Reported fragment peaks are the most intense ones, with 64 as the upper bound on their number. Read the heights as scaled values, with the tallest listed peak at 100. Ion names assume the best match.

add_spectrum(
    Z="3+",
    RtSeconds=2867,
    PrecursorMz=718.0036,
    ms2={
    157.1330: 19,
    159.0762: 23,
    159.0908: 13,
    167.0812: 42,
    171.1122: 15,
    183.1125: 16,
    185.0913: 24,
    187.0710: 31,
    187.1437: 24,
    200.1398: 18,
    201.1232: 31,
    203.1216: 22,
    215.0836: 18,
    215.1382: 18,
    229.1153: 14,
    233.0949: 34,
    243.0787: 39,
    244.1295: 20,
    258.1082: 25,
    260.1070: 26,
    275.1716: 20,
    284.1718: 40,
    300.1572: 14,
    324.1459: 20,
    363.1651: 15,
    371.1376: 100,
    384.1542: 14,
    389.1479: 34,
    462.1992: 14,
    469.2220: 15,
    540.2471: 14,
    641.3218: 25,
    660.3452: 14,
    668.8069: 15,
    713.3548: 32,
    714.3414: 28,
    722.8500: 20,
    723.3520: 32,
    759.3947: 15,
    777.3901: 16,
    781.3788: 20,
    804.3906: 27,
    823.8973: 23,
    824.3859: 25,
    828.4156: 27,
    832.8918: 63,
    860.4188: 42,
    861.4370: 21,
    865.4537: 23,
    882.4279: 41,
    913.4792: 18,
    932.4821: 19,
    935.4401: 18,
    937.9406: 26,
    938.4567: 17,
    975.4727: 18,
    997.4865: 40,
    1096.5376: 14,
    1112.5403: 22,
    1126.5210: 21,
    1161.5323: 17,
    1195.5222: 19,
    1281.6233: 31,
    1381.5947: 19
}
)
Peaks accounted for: 284.1718 (y2 +HK), 713.3548 (y5 +GWW), 860.4188 (y6 +F), 997.4865 (y7 +H), 1281.6233 (y10 +GLN), 641.3218 (y10^2+), 722.8500 (y11^2+ +Y), 804.3906 (y12^2+ +Y), 832.8918 (y13^2+ +G), 882.4279 (y14^2+ +V), 389.1479 (b3 +EMQ), 714.3414 (y11-NH3^2+), 824.3859 (y13-NH3^2+), 937.9406 (y15-NH3^2+), 243.0787 (b2-H2O), 371.1376 (b3-H2O), 233.0949 (a2), 171.1122 (int. GL), 260.1070 (int. MQ), 324.1459 (int. WH), 384.1542 (int. GYY), 159.0908 (Imm-W), 723.3520 (y11^2+ isotope)
Candidates, best first:
  EMQVGYYGLNHFGWWHK	almost certain, 99%
Formula: C103H134N26O24S | Calculated mass: 2150.9785 Da | Bonds covered: 9 of 16 | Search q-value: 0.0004

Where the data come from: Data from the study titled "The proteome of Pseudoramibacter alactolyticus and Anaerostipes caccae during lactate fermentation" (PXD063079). Organisms in this study: Anaerostipes caccae and Pseudoramibacter alactolyticus. The sample: material: cells; time: mid-exponential phase. Proteins were cut into peptides with trypsin. Fragmentation by HCD; spectra measured on Q Exactive.